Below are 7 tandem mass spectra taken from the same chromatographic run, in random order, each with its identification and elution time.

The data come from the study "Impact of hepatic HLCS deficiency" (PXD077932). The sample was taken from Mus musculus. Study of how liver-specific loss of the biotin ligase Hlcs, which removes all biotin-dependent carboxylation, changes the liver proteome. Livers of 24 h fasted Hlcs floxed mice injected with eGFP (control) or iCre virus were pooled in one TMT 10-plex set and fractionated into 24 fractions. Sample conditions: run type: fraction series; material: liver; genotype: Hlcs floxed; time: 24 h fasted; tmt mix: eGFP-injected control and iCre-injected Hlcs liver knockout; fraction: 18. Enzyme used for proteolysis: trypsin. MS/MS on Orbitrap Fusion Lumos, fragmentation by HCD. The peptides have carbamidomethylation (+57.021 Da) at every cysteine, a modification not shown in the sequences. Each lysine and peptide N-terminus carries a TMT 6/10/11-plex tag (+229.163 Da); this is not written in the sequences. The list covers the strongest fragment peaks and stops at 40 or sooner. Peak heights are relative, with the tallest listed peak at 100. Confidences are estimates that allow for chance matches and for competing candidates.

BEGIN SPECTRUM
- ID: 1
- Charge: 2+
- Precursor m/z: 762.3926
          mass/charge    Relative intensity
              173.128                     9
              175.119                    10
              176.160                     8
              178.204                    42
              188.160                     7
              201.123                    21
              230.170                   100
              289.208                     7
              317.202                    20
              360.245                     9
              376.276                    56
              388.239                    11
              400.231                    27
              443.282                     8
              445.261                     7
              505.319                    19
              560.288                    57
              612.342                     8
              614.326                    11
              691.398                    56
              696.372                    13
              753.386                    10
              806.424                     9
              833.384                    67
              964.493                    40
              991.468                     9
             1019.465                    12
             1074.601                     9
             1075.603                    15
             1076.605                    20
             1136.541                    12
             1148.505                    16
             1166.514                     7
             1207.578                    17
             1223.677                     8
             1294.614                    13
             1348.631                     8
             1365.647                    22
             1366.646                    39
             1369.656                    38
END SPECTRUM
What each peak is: y1 +K = 376.28; y2 +E = 505.32; y3 +W = 691.40; y4 +D = 806.42; y6 +GT = 964.49; y8 +GD = 1136.54; y9 +A = 1207.58; b1 +S = 317.20; b2 +A = 388.24; b3 +G = 445.26; b4 +D = 560.29; b7 +GTD = 833.38; b8 +W = 1019.47; b9 +E = 1148.51; a1 = 289.21; a2 = 360.25; a8 = 991.47; p-18^2 = 753.39; tag ion = 230.17
Peptide call: SAGDGTDWEK
Confidence: almost certain
Eluted at 42.9 min

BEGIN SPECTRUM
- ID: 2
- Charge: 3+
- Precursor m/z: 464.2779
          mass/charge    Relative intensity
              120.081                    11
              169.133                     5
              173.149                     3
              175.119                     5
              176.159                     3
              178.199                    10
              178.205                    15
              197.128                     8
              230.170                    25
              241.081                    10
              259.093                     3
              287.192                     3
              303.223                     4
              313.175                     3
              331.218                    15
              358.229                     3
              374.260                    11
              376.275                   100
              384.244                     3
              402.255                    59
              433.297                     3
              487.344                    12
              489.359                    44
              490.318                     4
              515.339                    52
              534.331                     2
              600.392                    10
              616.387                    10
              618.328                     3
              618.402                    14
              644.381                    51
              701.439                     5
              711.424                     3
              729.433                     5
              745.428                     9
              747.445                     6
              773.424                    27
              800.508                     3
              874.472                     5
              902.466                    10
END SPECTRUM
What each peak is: y1 +K = 376.28; y2 +I = 489.36; y3 +E = 618.40; y4 +E = 747.45; b1 +T = 331.22; b2 +A = 402.26; b3 +L = 515.34; b4 +E = 644.38; b5 +E = 773.42; b6 +E = 902.47; y3-18 = 600.39; y4-18 = 729.43; b2-18 = 384.24; a1 = 303.22; a2 = 374.26; a3 = 487.34; a4 = 616.39; a5 = 745.43; a6 = 874.47; int. EE-18 = 241.08; int. EE = 259.09; tag ion = 230.17
Peptide call: TALEEEIK
Confidence: almost certain
Eluted at 52.3 min

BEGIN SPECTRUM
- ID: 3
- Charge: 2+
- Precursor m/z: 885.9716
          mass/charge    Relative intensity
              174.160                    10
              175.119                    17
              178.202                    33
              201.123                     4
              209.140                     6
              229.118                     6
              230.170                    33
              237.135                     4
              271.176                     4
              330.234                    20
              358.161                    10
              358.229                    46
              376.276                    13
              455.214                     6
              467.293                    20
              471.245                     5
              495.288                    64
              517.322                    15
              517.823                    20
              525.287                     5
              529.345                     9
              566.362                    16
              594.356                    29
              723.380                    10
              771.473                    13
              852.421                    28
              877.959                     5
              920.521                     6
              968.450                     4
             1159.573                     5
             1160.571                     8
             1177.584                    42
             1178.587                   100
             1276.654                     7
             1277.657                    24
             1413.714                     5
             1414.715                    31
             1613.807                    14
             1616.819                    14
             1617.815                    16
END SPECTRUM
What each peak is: y1 +R = 175.12; y6 = 723.38; y7 +E = 852.42; y10 +PLD = 1177.58; y11 +V = 1276.65; y12 +H = 1413.71; b1 +Q = 358.23; b2 +H = 495.29; b3 +V = 594.36; y2-17 = 271.18; y10-18 = 1159.57; a1 = 330.23; a2 = 467.29; a3 = 566.36; int. LD-28 = 201.12; int. HV-28 = 209.14; int. LD = 229.12; int. HV = 237.14; int. LDE = 358.16; int. PLDE = 455.21; tag ion = 230.17
Peptide call: QHVPLDEYSANLR
Confidence: almost certain
Eluted at 48.7 min

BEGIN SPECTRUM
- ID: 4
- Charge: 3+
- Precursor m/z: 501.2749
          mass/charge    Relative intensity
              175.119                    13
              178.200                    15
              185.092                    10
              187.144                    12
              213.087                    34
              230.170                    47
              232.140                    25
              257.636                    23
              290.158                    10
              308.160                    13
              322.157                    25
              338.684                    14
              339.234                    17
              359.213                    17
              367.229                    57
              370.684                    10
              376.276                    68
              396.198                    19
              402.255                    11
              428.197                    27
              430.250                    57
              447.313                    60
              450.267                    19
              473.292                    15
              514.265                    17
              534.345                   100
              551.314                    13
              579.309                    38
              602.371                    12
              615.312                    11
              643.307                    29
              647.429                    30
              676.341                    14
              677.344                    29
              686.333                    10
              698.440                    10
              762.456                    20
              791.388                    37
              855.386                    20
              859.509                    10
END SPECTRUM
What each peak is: y1 +K = 376.28; y2 +A = 447.31; y3 +S = 534.35; y4 +L = 647.43; y5 +D = 762.46; y6 +P = 859.51; b1 +H = 367.23; b2 +M[+15.9949] = 514.27; b2^2 = 257.64; b3 +E = 643.31; b3^2 = 322.16; b4^2 +P = 370.68; b5 +D = 855.39; b5^2 = 428.20; b2-64 = 450.27; b3-64 = 579.31; b5-64 = 791.39; a1 = 339.23; a3 = 615.31; int. PD-28 = 185.09; int. PD = 213.09; tag ion = 230.17
Peptide call: HM[+15.9949]EPDLSAK
Confidence: almost certain
Eluted at 31.6 min

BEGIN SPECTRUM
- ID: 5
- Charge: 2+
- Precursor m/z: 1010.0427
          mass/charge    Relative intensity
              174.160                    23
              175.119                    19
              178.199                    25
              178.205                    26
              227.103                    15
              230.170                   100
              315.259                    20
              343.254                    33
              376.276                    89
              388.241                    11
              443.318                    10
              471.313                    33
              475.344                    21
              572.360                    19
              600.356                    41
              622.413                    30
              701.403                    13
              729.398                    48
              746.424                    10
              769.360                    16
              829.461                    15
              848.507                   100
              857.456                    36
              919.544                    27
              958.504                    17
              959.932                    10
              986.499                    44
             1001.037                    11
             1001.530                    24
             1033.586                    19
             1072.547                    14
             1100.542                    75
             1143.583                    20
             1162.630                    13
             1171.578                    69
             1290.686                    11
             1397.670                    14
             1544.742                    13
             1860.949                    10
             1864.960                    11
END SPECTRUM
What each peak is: y1 +K = 376.28; y2 +V = 475.34; y3 +F = 622.41; y5 +PE = 848.51; y6 +A = 919.54; y7 +N = 1033.59; y8 +E = 1162.63; y9 +Q = 1290.69; b1 +L = 343.25; b2 +Q = 471.31; b3 +E = 600.36; b4 +E = 729.40; b5 +Q = 857.46; b6 +E = 986.50; b7 +N = 1100.54; b8 +A = 1171.58; b10 +PE = 1397.67; b11 +F = 1544.74; a1 = 315.26; a2 = 443.32; a3 = 572.36; a4 = 701.40; a5 = 829.46; a6 = 958.50; a7 = 1072.55; a8 = 1143.58; p-18^2 = 1001.04; p-17^2 = 1001.53; int. PE = 227.10; tag ion = 230.17
Peptide call: LQEEQENAPEFVK
Confidence: almost certain
Eluted at 56.1 min

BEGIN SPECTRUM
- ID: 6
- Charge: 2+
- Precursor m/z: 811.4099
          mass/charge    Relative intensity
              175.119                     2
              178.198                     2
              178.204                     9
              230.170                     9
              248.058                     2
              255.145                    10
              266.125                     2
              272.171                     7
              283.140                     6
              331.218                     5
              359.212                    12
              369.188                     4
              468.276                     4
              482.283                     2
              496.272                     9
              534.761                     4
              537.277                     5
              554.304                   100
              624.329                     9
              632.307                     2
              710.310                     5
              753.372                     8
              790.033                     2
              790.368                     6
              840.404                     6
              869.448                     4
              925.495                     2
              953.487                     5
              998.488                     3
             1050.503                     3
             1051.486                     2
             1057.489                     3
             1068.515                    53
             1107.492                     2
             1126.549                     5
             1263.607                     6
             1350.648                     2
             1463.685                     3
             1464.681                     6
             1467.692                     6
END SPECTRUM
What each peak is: y1 +R = 175.12; y2 +P = 272.17; y5 +PAN = 554.30; y8 +SLD = 869.45; y9 +E = 998.49; y10 +Q = 1126.55; y11 +H = 1263.61; y11^2 = 632.31; b1 +E = 359.21; b2 +H = 496.27; b3 +Q = 624.33; b4 +E = 753.37; b5 +S = 840.40; b6 +L = 953.49; b7 +D = 1068.52; b7^2 = 534.76; b10 +PAN = 1350.65; y2-17 = 255.15; y3-17 = 369.19; y5-17 = 537.28; b7-18 = 1050.50; b7-17 = 1051.49; a1 = 331.22; a2 = 468.28; a6 = 925.50; int. HQ = 266.13; int. PAN = 283.14; tag ion = 230.17
Peptide call: EHQESLDPANPR
Confidence: almost certain
Eluted at 24.7 min

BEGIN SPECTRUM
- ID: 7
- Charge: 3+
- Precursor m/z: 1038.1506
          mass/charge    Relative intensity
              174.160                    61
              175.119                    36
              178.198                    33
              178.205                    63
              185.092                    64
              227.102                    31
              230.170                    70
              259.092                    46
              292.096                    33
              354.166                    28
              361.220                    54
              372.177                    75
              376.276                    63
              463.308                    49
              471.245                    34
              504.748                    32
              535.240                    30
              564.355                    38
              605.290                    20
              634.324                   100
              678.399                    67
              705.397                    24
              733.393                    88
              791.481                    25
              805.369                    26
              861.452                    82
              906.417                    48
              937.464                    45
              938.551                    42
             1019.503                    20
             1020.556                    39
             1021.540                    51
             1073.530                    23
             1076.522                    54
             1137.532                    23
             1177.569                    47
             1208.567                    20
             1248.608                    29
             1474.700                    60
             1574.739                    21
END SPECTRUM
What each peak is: y1 +R = 175.12; y3 +SV = 361.22; y5 +ED = 605.29; y7 +AE = 805.37; y8 +T = 906.42; y9 +L = 1019.50; y10 +G = 1076.52; y11 +T = 1177.57; y12 +A = 1248.61; y14 +PE = 1474.70; b4 = 634.32; b5 +V = 733.39; b6 +Q = 861.45; b8 +M[+15.9949]E = 1137.53; b9 +A = 1208.57; b8-64 = 1073.53; b13-64 = 1574.74; a5 = 705.40; tag ion = 230.17
Peptide call: STSEVQM[+15.9949]EASLDDPEATGLTAEEDSVR
Confidence: almost certain
Eluted at 57.2 min